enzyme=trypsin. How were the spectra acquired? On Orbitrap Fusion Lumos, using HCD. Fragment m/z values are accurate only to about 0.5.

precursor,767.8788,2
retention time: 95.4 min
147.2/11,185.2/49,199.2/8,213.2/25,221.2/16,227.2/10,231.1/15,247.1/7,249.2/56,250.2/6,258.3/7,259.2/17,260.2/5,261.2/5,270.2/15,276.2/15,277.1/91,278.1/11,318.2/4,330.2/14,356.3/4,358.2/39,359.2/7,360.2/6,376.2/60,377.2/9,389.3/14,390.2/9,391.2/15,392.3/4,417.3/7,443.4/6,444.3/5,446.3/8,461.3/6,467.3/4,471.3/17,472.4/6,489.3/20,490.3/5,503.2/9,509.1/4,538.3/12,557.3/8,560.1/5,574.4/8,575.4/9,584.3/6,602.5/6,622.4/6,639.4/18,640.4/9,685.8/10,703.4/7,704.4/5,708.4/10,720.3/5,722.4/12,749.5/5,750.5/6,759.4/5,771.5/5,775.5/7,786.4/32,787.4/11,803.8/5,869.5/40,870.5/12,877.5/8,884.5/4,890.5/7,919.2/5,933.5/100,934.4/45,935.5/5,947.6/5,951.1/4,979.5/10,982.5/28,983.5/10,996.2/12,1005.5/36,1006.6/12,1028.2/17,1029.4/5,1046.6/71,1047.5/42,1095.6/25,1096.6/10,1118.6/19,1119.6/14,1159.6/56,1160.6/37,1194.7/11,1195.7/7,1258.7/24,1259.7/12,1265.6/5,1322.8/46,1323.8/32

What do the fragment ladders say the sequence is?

The precursor appears at m/z 767.8788 with charge 2+; its neutral mass is 1533.743 Da.

Beginning at water plus a proton (19.018), read the y ions from the C-terminus:
y1 147.2: +128.2 = K/Q
y2 276.2: +129.0 = E
y3 391.2: +115.0 = D
y4 538.3: +147.1 = F
y5 639.4: +101.1 = T
y6 786.4: +147.0 = a mass that would fit F, or M(+15.99)
y7 933.5: +147.1 = F
y8 1046.6: +113.1 = L/I
y9 1159.6: +113.0 = L/I
y10 1258.7: +99.1 = V
From the last y ion to the intact peptide (MH+): 276.1 = maybe E + F, or E + M(+15.99), or L/I + Y; order not shown

b series, read from the N-terminus, starting from a proton (1.007):
b2 277.1: +276.1 = maybe E + F, or E + M(+15.99), or L/I + Y; order not shown
b3 376.2: +99.1 = V
b4 489.3: +113.1 = L/I
b5 602.5: +113.2 = L/I
b6 749.5: +147.0 = F
b? 1259.7: +510.2 = a stretch of undetermined residues
Step from the last b ion to MH+ less water: 257.0 = maybe A + W, or E + K/Q, or R + T; order not shown

These steps get as far as [gap 276.1]VLLF[gap 147.0]TFDE(K/Q), leaving the gaps open. Any L could be I.

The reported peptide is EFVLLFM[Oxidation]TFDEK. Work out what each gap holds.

276.1 Da is EF, whose residues add up to 276.111.
147.0 Da is M[Oxidation], whose residues add up to 147.035.
Peptide mass: 1533.743 Da (calculated).

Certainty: near certain, 99%
Matched peaks: 933.5 [y7], 277.1 [b2], 1046.6 [y8], 376.2 [b3], 1159.6 [y9], 249.2 [a2], 934.4 [y7 isotope], 1047.5 [y8 isotope], 358.2 [b3-H2O], 1160.6 [y9 isotope], 786.4 [y6], 1258.7 [y10], 489.3 [b4], 639.4 [y5], 471.3 [b4-H2O], 259.2 [y2-NH3 or b2-H2O], 391.2 [y3], 276.2 [y2], 538.3 [y4], 1259.7 [b10], 147.2 [y1], 787.4 [y6 isotope], 979.5 [b8-H2O], 640.4 [y5 isotope], 377.2 [b3 isotope], 574.4 [a5], 258.3 [y2-H2O], 472.4 [b4-H2O isotope], 622.4 [y5-NH3], 461.3 [a4], 602.5 [b5], 749.5 [b6], 490.3 [b4 isotope], 467.3 [y7²⁺], 392.3 [y3 isotope]